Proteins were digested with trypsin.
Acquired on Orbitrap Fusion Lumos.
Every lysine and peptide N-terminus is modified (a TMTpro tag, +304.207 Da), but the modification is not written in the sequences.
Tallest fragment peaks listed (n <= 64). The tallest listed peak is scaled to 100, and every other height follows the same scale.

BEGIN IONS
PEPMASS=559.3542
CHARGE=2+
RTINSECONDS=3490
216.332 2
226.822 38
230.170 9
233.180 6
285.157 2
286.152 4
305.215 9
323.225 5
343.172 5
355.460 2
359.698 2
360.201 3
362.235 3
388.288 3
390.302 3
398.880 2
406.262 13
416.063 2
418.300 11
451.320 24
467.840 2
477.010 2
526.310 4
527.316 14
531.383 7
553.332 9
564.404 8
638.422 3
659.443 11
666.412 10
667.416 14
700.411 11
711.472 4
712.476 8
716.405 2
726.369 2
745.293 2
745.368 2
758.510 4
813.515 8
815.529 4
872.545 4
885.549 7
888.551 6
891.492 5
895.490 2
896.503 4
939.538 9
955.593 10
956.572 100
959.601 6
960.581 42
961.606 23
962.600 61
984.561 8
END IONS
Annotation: 360.201 = y4, 700.411 = y7, 418.300 = b1, 531.383 = b2, 659.443 = b3, 758.510 = b4, 815.529 = b5, 872.545 = b6, 286.152 = y3-NH3, 343.172 = y4-NH3, 390.302 = a1, 305.215 = tag ion
Call: LLQVGGAR
Confidence in the match: strong, 90%
Other candidates: none in contention
Mods: only the fixed ones
Formula: C43[13C]7H89N13[15N]2O13
Theoretical neutral mass: 1116.6940 Da
Precursor mass error: -0.1 ppm
Matched intensity: 13%
Backbone bonds with an ion: 6 of 7
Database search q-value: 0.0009
Precursor neutral mass: 1116.694 Da